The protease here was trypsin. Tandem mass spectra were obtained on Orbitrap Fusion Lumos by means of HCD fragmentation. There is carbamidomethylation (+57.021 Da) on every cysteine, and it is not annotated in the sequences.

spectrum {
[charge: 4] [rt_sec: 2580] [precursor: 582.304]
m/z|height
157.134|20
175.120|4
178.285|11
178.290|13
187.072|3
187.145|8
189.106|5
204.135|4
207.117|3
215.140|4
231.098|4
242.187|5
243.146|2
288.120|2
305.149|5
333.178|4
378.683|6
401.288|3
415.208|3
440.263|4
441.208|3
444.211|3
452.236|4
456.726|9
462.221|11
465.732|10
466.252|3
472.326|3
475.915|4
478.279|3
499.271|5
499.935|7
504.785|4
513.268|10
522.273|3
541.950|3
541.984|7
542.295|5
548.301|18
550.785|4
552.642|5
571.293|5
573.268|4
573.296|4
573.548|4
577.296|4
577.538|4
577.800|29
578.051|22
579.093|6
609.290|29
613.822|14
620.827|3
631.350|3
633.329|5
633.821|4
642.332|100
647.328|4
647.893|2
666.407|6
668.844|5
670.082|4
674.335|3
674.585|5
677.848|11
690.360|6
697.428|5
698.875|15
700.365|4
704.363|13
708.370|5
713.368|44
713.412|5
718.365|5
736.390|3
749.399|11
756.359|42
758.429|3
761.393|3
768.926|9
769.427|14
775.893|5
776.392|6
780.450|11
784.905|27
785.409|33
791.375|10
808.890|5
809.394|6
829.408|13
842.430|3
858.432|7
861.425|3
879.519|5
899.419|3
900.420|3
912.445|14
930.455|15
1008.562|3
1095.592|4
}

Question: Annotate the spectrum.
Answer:
y1	175.120
internal-AD	187.072
internal-IT-CO	187.145
internal-IT	215.140
internal-ET	231.098
b2	243.146
internal-TGE	288.120
y3	401.288
b8^2	415.208
y8^2	440.263
b9-H2O^2	456.726
b9^2	465.732
y13^3	466.252
y4	472.326
y14^3	499.935
y9^2	504.785
b10-H2O^2	513.268
b10^2	522.273
b5	542.295
y10^2	548.301
b11^2	550.785
precursor-H2O^4	577.800
precursor-NH3^4	578.051
y11^2	613.822
y18^3	633.329
y12-NH3^2	633.821
y12^2	642.332
y6	666.407
y13-NH3^2	690.360
y13^2	698.875
b7	700.365
y14^2	749.399
y7	780.450
b8	829.408
y16^2	842.430
y8	879.519
b9-H2O	912.445
b9	930.455
y9	1008.562
y10	1095.592

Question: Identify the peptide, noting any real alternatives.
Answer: NKADITGETLGMSEVNGHALIR
Probability: 99%
Other contenders: none found

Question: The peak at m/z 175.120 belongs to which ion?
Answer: m/z 175.120 is identified as y1, representing the last residue (R), charge 1+.